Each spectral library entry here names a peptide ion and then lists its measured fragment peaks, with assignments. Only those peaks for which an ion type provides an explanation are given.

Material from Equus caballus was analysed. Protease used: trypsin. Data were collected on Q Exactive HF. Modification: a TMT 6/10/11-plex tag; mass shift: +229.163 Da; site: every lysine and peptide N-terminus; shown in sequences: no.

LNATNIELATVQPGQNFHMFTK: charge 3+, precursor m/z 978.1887
110.072, 225 "immonium H"
173.128, 76 "int TV-CO"
201.123, 57 "int TV"
228.134, 72 "int NI"
230.170, 395 "cleaved tag"
243.134, 90 "int IE"
269.106, 51 "int HM"
283.140, 134 "int QPG"
285.134, 50 "int FH"
315.259, 68 "a1"
343.254, 132 "b1"
376.275, 231 "y1"
397.183, 110 "int PGQN"
416.174, 46 "int FHM"
446.749, 94 "y5(2+)"
457.297, 131 "b2"
477.323, 303 "y2"
500.339, 55 "a3"
528.334, 173 "b3"
544.251, 88 "int PGQNF"
624.391, 527 "y3"
629.381, 195 "b4"
669.844, 45 "y9(2+)"
681.310, 148 "int PGQNFH"
709.859, 70 "y10-NH3(2+)"
718.371, 373 "y10(2+)"
743.424, 776 "b5"
755.431, 591 "y4"
773.394, 78 "y11-H2O(2+)"
773.890, 120 "y11-NH3(2+)"
828.513, 76 "a6"
856.508, 412 "b6"
892.490, 397 "y5"
957.557, 49 "a7"
968.525, 45 "b7-NH3"
985.551, 999 "b7"
1039.559, 135 "y6"
1098.635, 324 "b8"
1153.599, 121 "y7"
1169.672, 284 "b9"
1252.709, 203 "b10-H2O"
1270.720, 180 "b10"
1338.682, 90 "y9"
1351.777, 128 "b11-H2O"
1369.789, 60 "b11"
1418.712, 59 "y10-NH3"
1435.734, 536 "y10"
1497.847, 131 "b12"
1546.769, 125 "y11-NH3"
Probability: 0.99

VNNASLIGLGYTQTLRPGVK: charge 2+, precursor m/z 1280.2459
230.170, 801 "cleaved tag"
301.243, 322 "a1"
329.238, 401 "b1"
376.275, 162 "y1"
443.281, 266 "b2"
529.329, 134 "a3"
557.325, 431 "b3"
600.367, 204 "a4"
628.361, 380 "b4"
629.418, 540 "y4"
687.399, 74 "a5"
697.383, 67 "b5-H2O"
715.393, 567 "b5"
768.492, 66 "y5-NH3"
785.520, 90 "y5"
800.482, 204 "a6"
810.468, 148 "b6-H2O"
828.478, 714 "b6"
866.521, 49 "y14(2+)"
898.603, 75 "y6"
913.566, 72 "a7"
941.562, 557 "b7"
966.049, 149 "b16(2+)"
998.583, 291 "b8"
999.652, 119 "y7"
1083.673, 46 "a9"
1111.668, 160 "b9"
1116.142, 82 "y19(2+)"
1127.710, 55 "y8"
1168.685, 66 "b10"
1228.760, 97 "y9"
1271.249, 196 "parent-H2O(2+)"
1271.744, 800 "parent-NH3(2+)"
1331.754, 62 "b11"
1391.819, 98 "y10"
1432.806, 52 "b12"
1448.843, 416 "y11"
1561.931, 147 "y12"
1601.925, 110 "y13-NH3"
1618.948, 999 "y13"
1715.013, 46 "y14-NH3"
1732.033, 474 "y14"
1845.117, 185 "y15"
1931.098, 69 "b16"
1932.150, 436 "y16"
2003.187, 184 "y17"
2117.236, 121 "y18"
2214.240, 67 "y19-NH3"
2231.275, 345 "y19"
Probability: 0.99

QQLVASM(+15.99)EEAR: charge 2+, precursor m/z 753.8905
112.087, 16 "immonium R-NH3"
158.092, 44 "y1-NH3"
175.119, 159 "y1"
229.129, 37 "y2-NH3"
230.170, 181 "cleaved tag"
246.156, 218 "y2"
330.234, 92 "a1"
358.228, 178 "b1"
375.198, 58 "y3"
458.292, 32 "a2"
486.287, 159 "b2"
504.242, 29 "y4"
571.376, 37 "a3"
587.279, 15 "y5-CH4SO"
599.371, 140 "b3"
670.444, 93 "a4"
674.311, 29 "y6-CH4SO"
698.439, 170 "b4"
721.893, 999 "parent-CH4SO(2+)"
745.346, 63 "y7-CH4SO"
769.476, 119 "b5"
828.515, 28 "a6"
844.415, 65 "y8-CH4SO"
856.509, 50 "b6"
939.547, 13 "b7-CH4SO"
957.500, 63 "y9-CH4SO"
1085.558, 116 "y10-CH4SO"
1197.633, 42 "b9-CH4SO"
Probability: 0.99